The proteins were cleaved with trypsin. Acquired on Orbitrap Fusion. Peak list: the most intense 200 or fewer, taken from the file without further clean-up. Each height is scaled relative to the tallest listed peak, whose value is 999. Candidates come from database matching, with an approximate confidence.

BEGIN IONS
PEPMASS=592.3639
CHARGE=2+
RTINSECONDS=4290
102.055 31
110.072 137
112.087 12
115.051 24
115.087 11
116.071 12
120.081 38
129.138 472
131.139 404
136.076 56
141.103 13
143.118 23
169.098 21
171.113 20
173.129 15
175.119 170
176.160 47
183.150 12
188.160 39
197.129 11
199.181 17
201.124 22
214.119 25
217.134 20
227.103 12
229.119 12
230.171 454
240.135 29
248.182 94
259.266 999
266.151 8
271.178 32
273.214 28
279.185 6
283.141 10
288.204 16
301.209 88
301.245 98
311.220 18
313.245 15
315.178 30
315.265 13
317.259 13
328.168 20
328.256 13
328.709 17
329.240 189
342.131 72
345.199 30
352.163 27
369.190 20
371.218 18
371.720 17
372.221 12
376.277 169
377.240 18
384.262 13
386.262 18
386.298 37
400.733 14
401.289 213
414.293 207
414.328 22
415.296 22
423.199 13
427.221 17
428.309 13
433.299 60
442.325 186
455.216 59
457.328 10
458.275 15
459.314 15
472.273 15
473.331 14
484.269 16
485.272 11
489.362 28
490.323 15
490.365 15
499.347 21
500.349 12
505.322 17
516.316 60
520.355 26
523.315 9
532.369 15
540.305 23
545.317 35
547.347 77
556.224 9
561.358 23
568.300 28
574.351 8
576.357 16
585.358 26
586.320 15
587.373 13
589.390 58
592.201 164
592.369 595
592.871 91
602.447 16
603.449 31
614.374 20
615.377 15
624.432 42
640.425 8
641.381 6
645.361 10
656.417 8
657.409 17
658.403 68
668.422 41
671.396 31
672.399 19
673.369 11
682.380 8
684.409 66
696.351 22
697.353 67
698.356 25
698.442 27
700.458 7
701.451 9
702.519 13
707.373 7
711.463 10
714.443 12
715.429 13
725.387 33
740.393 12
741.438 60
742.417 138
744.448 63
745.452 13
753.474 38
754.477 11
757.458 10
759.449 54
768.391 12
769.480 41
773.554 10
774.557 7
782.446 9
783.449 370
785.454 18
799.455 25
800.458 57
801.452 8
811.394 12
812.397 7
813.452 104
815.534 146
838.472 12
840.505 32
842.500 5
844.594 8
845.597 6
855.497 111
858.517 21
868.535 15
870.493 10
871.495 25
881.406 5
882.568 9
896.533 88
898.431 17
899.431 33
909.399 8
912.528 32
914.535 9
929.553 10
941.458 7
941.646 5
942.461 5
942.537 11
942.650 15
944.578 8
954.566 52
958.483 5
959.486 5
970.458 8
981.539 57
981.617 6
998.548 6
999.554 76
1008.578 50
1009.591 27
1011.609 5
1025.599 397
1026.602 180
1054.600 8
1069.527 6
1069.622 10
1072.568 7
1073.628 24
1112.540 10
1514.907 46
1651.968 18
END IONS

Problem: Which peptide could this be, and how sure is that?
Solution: (tmt)-VLPEDLLR - 0.99

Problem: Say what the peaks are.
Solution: 592.369 is precursor²⁺; 129.138 is reporter; 230.171 is intact tag; 131.139 is reporter; 783.449 is b5; 401.289 is y3; 329.240 is b1; 442.325 is b2; 175.119 is y1; 742.417 is y6; 855.497 is y7; 301.245 is a1; 592.871 is precursor²⁺ M+1; 896.533 is b6; 342.131 is internal PED; 516.316 is y4; 455.216 is internal LPED; 668.422 is b4; 725.387 is y6-NH3; 271.178 is y2-NH3; 102.055 is E immonium; 568.300 is internal PEDLL; 414.328 is a2; 288.204 is y2; 868.535 is a6; 384.262 is y3-NH3; 838.472 is y7-NH3; 112.087 is R-NH3 immonium; 645.361 is y5; 640.425 is a4